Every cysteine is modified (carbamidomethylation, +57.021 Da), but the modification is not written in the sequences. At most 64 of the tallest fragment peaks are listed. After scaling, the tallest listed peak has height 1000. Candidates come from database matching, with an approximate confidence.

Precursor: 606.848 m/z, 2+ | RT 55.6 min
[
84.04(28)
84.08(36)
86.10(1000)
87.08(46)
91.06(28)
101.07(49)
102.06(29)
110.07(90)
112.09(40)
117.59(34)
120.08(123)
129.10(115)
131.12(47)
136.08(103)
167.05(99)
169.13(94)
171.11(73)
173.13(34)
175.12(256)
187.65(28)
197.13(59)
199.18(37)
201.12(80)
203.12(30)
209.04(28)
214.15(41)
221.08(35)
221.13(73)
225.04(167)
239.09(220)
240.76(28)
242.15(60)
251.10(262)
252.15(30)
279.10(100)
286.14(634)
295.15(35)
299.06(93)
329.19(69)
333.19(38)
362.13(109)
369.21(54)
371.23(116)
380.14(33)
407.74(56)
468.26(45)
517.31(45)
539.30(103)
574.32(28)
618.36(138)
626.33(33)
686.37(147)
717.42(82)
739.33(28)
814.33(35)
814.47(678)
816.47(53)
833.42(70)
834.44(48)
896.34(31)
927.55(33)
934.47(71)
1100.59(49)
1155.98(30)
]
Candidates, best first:
- IGDLPVTAIASR - very strong, 99%
Modified residues: none
Molecular formula: C53H93N15O17
Calculated mass: 1211.6874 Da
Organism: Nitrospira moscoviensis
Measured neutral mass: 1211.681 Da
Residues whose order the peaks leave open: I1-G2, A8-I9, A10-S11
Assigned peaks:
- y_1, 175.12
- y_3, 333.19
- y_5, 517.31
- y_6, 618.36
- y_7, 717.42
- y_8, 814.47
- y_8²⁺, 407.74
- b_2, 171.11
- b_3, 286.14
- int. PV-CO, 169.13
- int. VT-CO, 173.13
- int. PV, 197.13
- int. VT, 201.12
- int. PVTA, 369.21
- imm L/I, 86.10
- imm R-NH3, 112.09

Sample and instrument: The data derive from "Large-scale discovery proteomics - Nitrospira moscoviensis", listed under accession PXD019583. Taxonomy: Nitrospira moscoviensis. Sample conditions: run type: fraction series; strain: M-1; genome: NZ_CP011801.1; material: cells; medium: NOB mineral salts medium with nitrite; setting: membrane bioreactor, steady state; extract: soluble protein fraction, high pH reversed-phase fractionated; fraction: high pH fraction 5. The digestion used trypsin. Instrument of acquisition: Q Exactive.